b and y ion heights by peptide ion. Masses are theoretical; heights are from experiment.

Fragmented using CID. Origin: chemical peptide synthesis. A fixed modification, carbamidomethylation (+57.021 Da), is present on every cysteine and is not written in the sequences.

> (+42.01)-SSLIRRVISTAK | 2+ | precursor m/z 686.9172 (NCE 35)
<peak mz="218.150" i="3"/> <y(2)>
<peak mz="309.695" i="1"/> <y(6) 2+>
<peak mz="319.198" i="5"/> <y(3)>
<peak mz="330.166" i="10"/> <b(3)>
<peak mz="378.230" i="7"/> <b(6) 2+>
<peak mz="387.745" i="3"/> <y(7) 2+>
<peak mz="406.230" i="13"/> <y(4)>
<peak mz="427.764" i="6"/> <b(7) 2+>
<peak mz="443.250" i="5"/> <b(4)>
<peak mz="465.796" i="3"/> <y(8) 2+>
<peak mz="484.306" i="10"/> <b(8) 2+>
<peak mz="519.314" i="12"/> <y(5)>
<peak mz="522.338" i="4"/> <y(9) 2+>
<peak mz="527.822" i="10"/> <b(9) 2+>
<peak mz="578.346" i="23"/> <b(10) 2+>
<peak mz="599.351" i="29"/> <b(5)>
<peak mz="613.864" i="100"/> <b(11) 2+>
<peak mz="618.382" i="9"/> <y(6)>
<peak mz="622.396" i="7"/> <y(11) 2+>
<peak mz="755.452" i="8"/> <b(6)>
<peak mz="774.483" i="15"/> <y(7)>
<peak mz="854.521" i="5"/> <b(7)>
<peak mz="930.584" i="3"/> <y(8)>
<peak mz="967.605" i="5"/> <b(8)>
<peak mz="1156.752" i="1"/> <y(10)>
<peak mz="1226.722" i="3"/> <b(11)>

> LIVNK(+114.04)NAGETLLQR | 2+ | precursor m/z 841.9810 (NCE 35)
<peak mz="303.178" i="16"/> <y(2)>
<peak mz="326.244" i="1"/> <b(3)>
<peak mz="416.262" i="36"/> <y(3)>
<peak mz="440.287" i="2"/> <b(4)>
<peak mz="501.272" i="1"/> <y(9) 2+>
<peak mz="529.346" i="24"/> <y(4)>
<peak mz="622.341" i="15"/> <y(10) 2+>
<peak mz="630.393" i="53"/> <y(5)>
<peak mz="679.363" i="64"/> <y(11) 2+>
<peak mz="682.425" i="26"/> <b(5)>
<peak mz="690.896" i="2"/> <b(12) 2+>
<peak mz="728.897" i="100"/> <y(12) 2+>
<peak mz="754.925" i="2"/> <b(13) 2+>
<peak mz="759.436" i="19"/> <y(6)>
<peak mz="785.439" i="63"/> <y(13) 2+>
<peak mz="796.468" i="11"/> <b(6)>
<peak mz="816.457" i="88"/> <y(7)>
<peak mz="867.505" i="21"/> <b(7)>
<peak mz="887.495" i="48"/> <y(8)>
<peak mz="924.526" i="7"/> <b(8)>
<peak mz="1001.537" i="92"/> <y(9)>
<peak mz="1053.569" i="15"/> <b(9)>
<peak mz="1154.616" i="11"/> <b(10)>
<peak mz="1243.675" i="21"/> <y(10)>
<peak mz="1267.700" i="16"/> <b(11)>
<peak mz="1357.718" i="17"/> <y(11)>
<peak mz="1380.785" i="13"/> <b(12)>
<peak mz="1456.787" i="6"/> <y(12)>
<peak mz="1508.843" i="14"/> <b(13)>

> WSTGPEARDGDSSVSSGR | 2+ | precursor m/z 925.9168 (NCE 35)
<peak mz="406.204" i="4"/> <y(4)>
<peak mz="505.273" i="2"/> <y(5)>
<peak mz="592.305" i="3"/> <y(6)>
<peak mz="597.279" i="27"/> <y(12) 2+>
<peak mz="658.283" i="2"/> <b(6)>
<peak mz="661.800" i="2"/> <y(13) 2+>
<peak mz="679.337" i="99"/> <y(7)>
<peak mz="710.327" i="4"/> <y(14) 2+>
<peak mz="729.320" i="1"/> <b(7)>
<peak mz="738.837" i="5"/> <y(15) 2+>
<peak mz="789.361" i="6"/> <y(16) 2+>
<peak mz="794.364" i="2"/> <y(8)>
<peak mz="832.877" i="4"/> <y(17) 2+>
<peak mz="851.385" i="44"/> <y(9)>
<peak mz="885.421" i="6"/> <b(8)>
<peak mz="966.412" i="11"/> <y(10)>
<peak mz="1000.448" i="44"/> <b(9)>
<peak mz="1057.470" i="1"/> <b(10)>
<peak mz="1172.497" i="100"/> <b(11)>
<peak mz="1193.551" i="6"/> <y(12)>
<peak mz="1259.529" i="3"/> <b(12)>
<peak mz="1346.561" i="2"/> <b(13)>
<peak mz="1445.629" i="5"/> <b(14)>
<peak mz="1532.661" i="2"/> <b(15)>
<peak mz="1676.715" i="4"/> <b(17)>

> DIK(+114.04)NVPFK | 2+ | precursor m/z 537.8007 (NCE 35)
<peak mz="229.118" i="9"/> <b(2)>
<peak mz="294.181" i="3"/> <y(2)>
<peak mz="391.234" i="92"/> <y(3)>
<peak mz="423.745" i="82"/> <y(6) 2+>
<peak mz="471.256" i="44"/> <b(3)>
<peak mz="480.287" i="100"/> <y(7) 2+>
<peak mz="490.302" i="12"/> <y(4)>
<peak mz="585.299" i="4"/> <b(4)>
<peak mz="604.345" i="42"/> <y(5)>
<peak mz="684.367" i="37"/> <b(5)>
<peak mz="781.420" i="2"/> <b(6)>
<peak mz="846.483" i="71"/> <y(6)>
<peak mz="928.489" i="9"/> <b(7)>

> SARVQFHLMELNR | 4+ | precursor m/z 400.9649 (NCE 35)
<peak mz="158.092" i="3"/> <b(3) 2+>
<peak mz="159.076" i="9"/> <b(2)>
<peak mz="175.119" i="17"/> <y(1)>
<peak mz="201.627" i="9"/> <y(3) 2+>
<peak mz="207.627" i="2"/> <b(4) 2+>
<peak mz="271.656" i="6"/> <b(5) 2+>
<peak mz="276.149" i="1"/> <b(7) 3+>
<peak mz="289.162" i="43"/> <y(2)>
<peak mz="313.843" i="10"/> <b(8) 3+>
<peak mz="315.178" i="5"/> <b(3)>
<peak mz="331.668" i="3"/> <y(5) 2+>
<peak mz="345.190" i="26"/> <b(6) 2+>
<peak mz="357.524" i="15"/> <b(9) 3+>
<peak mz="388.210" i="11"/> <y(6) 2+>
<peak mz="413.720" i="14"/> <b(7) 2+>
<peak mz="414.246" i="9"/> <b(4)>
<peak mz="429.561" i="1"/> <y(10) 3+>
<peak mz="438.233" i="4"/> <b(11) 3+>
<peak mz="456.740" i="5"/> <y(7) 2+>
<peak mz="470.262" i="40"/> <b(8) 2+>
<peak mz="476.247" i="43"/> <b(12) 3+>
<peak mz="481.594" i="87"/> <y(11) 3+>
<peak mz="505.273" i="50"/> <y(12) 3+>
<peak mz="530.274" i="20"/> <y(8) 2+>
<peak mz="531.289" i="22"/> <y(4)>
<peak mz="535.782" i="24"/> <b(9) 2+>
<peak mz="542.305" i="1"/> <b(5)>
<peak mz="594.303" i="3"/> <y(9) 2+>
<peak mz="600.303" i="100"/> <b(10) 2+>
<peak mz="656.845" i="2"/> <b(11) 2+>
<peak mz="662.329" i="4"/> <y(5)>

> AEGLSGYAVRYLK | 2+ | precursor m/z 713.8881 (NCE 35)
<peak mz="258.108" i="16"/> <b(3)>
<peak mz="260.197" i="3"/> <y(2)>
<peak mz="371.193" i="5"/> <b(4)>
<peak mz="423.260" i="8"/> <y(3)>
<peak mz="458.225" i="3"/> <b(5)>
<peak mz="485.279" i="2"/> <y(8) 2+>
<peak mz="502.762" i="8"/> <b(10) 2+>
<peak mz="515.246" i="2"/> <b(6)>
<peak mz="528.795" i="14"/> <y(9) 2+>
<peak mz="579.361" i="24"/> <y(4)>
<peak mz="584.293" i="7"/> <b(11) 2+>
<peak mz="585.338" i="11"/> <y(10) 2+>
<peak mz="613.848" i="100"/> <y(11) 2+>
<peak mz="640.835" i="6"/> <b(12) 2+>
<peak mz="678.430" i="32"/> <y(5)>
<peak mz="749.467" i="37"/> <y(6)>
<peak mz="848.415" i="5"/> <b(9)>
<peak mz="912.530" i="15"/> <y(7)>
<peak mz="969.552" i="44"/> <y(8)>
<peak mz="1004.516" i="17"/> <b(10)>
<peak mz="1056.584" i="69"/> <y(9)>
<peak mz="1167.579" i="15"/> <b(11)>
<peak mz="1169.668" i="4"/> <y(10)>
<peak mz="1226.689" i="7"/> <y(11)>
<peak mz="1280.663" i="34"/> <b(12)>

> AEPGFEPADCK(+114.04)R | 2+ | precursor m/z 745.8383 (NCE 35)
<peak mz="430.706" i="4"/> <y(6) 2+>
<peak mz="502.230" i="1"/> <b(5)>
<peak mz="577.287" i="2"/> <y(3)>
<peak mz="631.272" i="4"/> <b(6)>
<peak mz="645.798" i="100"/> <y(10) 2+>
<peak mz="728.325" i="1"/> <b(7)>
<peak mz="860.404" i="12"/> <y(6)>
<peak mz="989.447" i="3"/> <y(7)>

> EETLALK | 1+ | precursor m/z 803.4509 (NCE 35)
<peak mz="259.092" i="9"/> <b(2)>
<peak mz="260.197" i="17"/> <y(2)>
<peak mz="331.234" i="46"/> <y(3)>
<peak mz="360.140" i="14"/> <b(3)>
<peak mz="444.318" i="26"/> <y(4)>
<peak mz="473.224" i="10"/> <b(4)>
<peak mz="544.261" i="81"/> <b(5)>
<peak mz="545.366" i="100"/> <y(5)>
<peak mz="657.345" i="46"/> <b(6)>
<peak mz="674.408" i="33"/> <y(6)>

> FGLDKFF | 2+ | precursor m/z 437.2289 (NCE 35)
<peak mz="166.086" i="34"/> <y(1)>
<peak mz="205.097" i="49"/> <b(2)>
<peak mz="313.155" i="15"/> <y(2)>
<peak mz="318.181" i="16"/> <b(3)>
<peak mz="335.184" i="7"/> <y(5) 2+>
<peak mz="354.689" i="5"/> <b(6) 2+>
<peak mz="363.695" i="4"/> <y(6) 2+>
<peak mz="556.277" i="70"/> <y(4)>
<peak mz="561.303" i="17"/> <b(5)>
<peak mz="669.361" i="100"/> <y(5)>
<peak mz="708.372" i="71"/> <b(6)>
<peak mz="726.382" i="80"/> <y(6)>

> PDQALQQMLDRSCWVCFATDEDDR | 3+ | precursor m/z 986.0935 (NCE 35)
<peak mz="290.146" i="5"/> <y(2)>
<peak mz="341.146" i="6"/> <b(3)>
<peak mz="375.649" i="2"/> <y(6) 2+>
<peak mz="405.173" i="2"/> <y(3)>
<peak mz="411.167" i="3"/> <y(7) 2+>
<peak mz="412.183" i="5"/> <b(4)>
<peak mz="484.701" i="5"/> <y(8) 2+>
<peak mz="525.267" i="6"/> <b(5)>
<peak mz="534.215" i="13"/> <y(4)>
<peak mz="564.717" i="1"/> <y(9) 2+>
<peak mz="614.251" i="5"/> <y(10) 2+>
<peak mz="649.242" i="12"/> <y(5)>
<peak mz="653.325" i="11"/> <b(6)>
<peak mz="692.338" i="4"/> <b(12) 2+>
<peak mz="707.291" i="9"/> <y(11) 2+>
<peak mz="750.290" i="32"/> <y(6)>
<peak mz="772.353" i="17"/> <b(13) 2+>
<peak mz="781.384" i="10"/> <b(7)>
<peak mz="787.306" i="7"/> <y(12) 2+>
<peak mz="821.327" i="49"/> <y(7)>
<peak mz="830.822" i="7"/> <y(13) 2+>
<peak mz="865.393" i="33"/> <b(14) 2+>
<peak mz="908.872" i="25"/> <y(14) 2+>
<peak mz="912.424" i="18"/> <b(8)>
<peak mz="914.927" i="29"/> <b(15) 2+>
<peak mz="966.386" i="16"/> <y(15) 2+>
<peak mz="968.396" i="100"/> <y(8)>
<peak mz="1022.928" i="28"/> <y(16) 2+>
<peak mz="1025.508" i="7"/> <b(9)>
<peak mz="1068.477" i="18"/> <b(17) 2+>
<peak mz="1088.448" i="29"/> <y(17) 2+>
<peak mz="1103.995" i="16"/> <b(18) 2+>
<peak mz="1128.426" i="53"/> <y(9)>
<peak mz="1140.535" i="10"/> <b(10)>
<peak mz="1152.478" i="20"/> <y(18) 2+>
<peak mz="1154.519" i="3"/> <b(19) 2+>
<peak mz="1212.032" i="15"/> <b(20) 2+>
<peak mz="1216.507" i="31"/> <y(19) 2+>
<peak mz="1227.495" i="31"/> <y(10)>
<peak mz="1273.049" i="28"/> <y(20) 2+>
<peak mz="1276.554" i="4"/> <b(21) 2+>
<peak mz="1296.636" i="6"/> <b(11)>
<peak mz="1308.567" i="24"/> <y(21) 2+>
<peak mz="1334.067" i="24"/> <b(22) 2+>
<peak mz="1372.597" i="13"/> <y(22) 2+>
<peak mz="1383.669" i="6"/> <b(12)>
<peak mz="1391.581" i="10"/> <b(23) 2+>
<peak mz="1413.574" i="16"/> <y(11)>
<peak mz="1430.110" i="8"/> <y(23) 2+>
<peak mz="1543.699" i="4"/> <b(13)>
<peak mz="1573.605" i="4"/> <y(12)>
<peak mz="1660.637" i="1"/> <y(13)>
<peak mz="1729.778" i="2"/> <b(14)>
<peak mz="1816.738" i="1"/> <y(14)>
<peak mz="1828.847" i="4"/> <b(15)>

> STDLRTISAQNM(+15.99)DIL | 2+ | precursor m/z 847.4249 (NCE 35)
<peak mz="507.248" i="2"/> <y(4)>
<peak mz="573.299" i="10"/> <b(5)>
<peak mz="621.291" i="11"/> <y(5)>
<peak mz="639.330" i="1"/> <y(11) 2+>
<peak mz="667.822" i="4"/> <b(12) 2+>
<peak mz="674.347" i="6"/> <b(6)>
<peak mz="695.872" i="6"/> <y(12) 2+>
<peak mz="725.336" i="31"/> <b(13) 2+>
<peak mz="749.350" i="14"/> <y(6)>
<peak mz="753.385" i="3"/> <y(13) 2+>
<peak mz="781.878" i="100"/> <b(14) 2+>
<peak mz="787.431" i="38"/> <b(7)>
<peak mz="803.909" i="7"/> <y(14) 2+>
<peak mz="820.387" i="17"/> <y(7)>
<peak mz="874.463" i="16"/> <b(8)>
<peak mz="907.419" i="23"/> <y(8)>
<peak mz="945.500" i="22"/> <b(9)>
<peak mz="1020.503" i="3"/> <y(9)>
<peak mz="1073.559" i="22"/> <b(10)>
<peak mz="1121.551" i="4"/> <y(10)>
<peak mz="1187.601" i="5"/> <b(11)>
<peak mz="1277.652" i="3"/> <y(11)>
<peak mz="1334.637" i="3"/> <b(12)>

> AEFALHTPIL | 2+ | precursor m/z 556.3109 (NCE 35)
<peak mz="201.087" i="6"/> <b(2)>
<peak mz="245.186" i="4"/> <y(2)>
<peak mz="342.239" i="5"/> <y(3)>
<peak mz="348.155" i="4"/> <b(3)>
<peak mz="419.193" i="4"/> <b(4)>
<peak mz="434.222" i="16"/> <b(8) 2+>
<peak mz="443.286" i="12"/> <y(4)>
<peak mz="456.271" i="15"/> <y(8) 2+>
<peak mz="490.764" i="100"/> <b(9) 2+>
<peak mz="520.792" i="5"/> <y(9) 2+>
<peak mz="532.277" i="4"/> <b(5)>
<peak mz="580.345" i="5"/> <y(5)>
<peak mz="669.336" i="6"/> <b(6)>
<peak mz="693.429" i="6"/> <y(6)>
<peak mz="764.466" i="5"/> <y(7)>
<peak mz="770.383" i="6"/> <b(7)>
<peak mz="867.436" i="3"/> <b(8)>
<peak mz="911.535" i="13"/> <y(8)>
<peak mz="980.520" i="33"/> <b(9)>

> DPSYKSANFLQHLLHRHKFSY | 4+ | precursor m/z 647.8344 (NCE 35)
<peak mz="544.277" i="14"/> <y(4)>
<peak mz="600.835" i="14"/> <y(9) 2+>
<peak mz="666.687" i="29"/> <y(16) 3+>
<peak mz="669.365" i="57"/> <y(10) 2+>
<peak mz="709.385" i="14"/> <y(17) 3+>
<peak mz="725.052" i="57"/> <b(18) 3+>
<peak mz="733.394" i="71"/> <y(11) 2+>
<peak mz="763.740" i="57"/> <y(18) 3+>
<peak mz="789.936" i="57"/> <y(12) 2+>
<peak mz="792.750" i="100"/> <y(19) 3+>
<peak mz="863.389" i="29"/> <b(8)>
<peak mz="999.526" i="29"/> <y(16) 2+>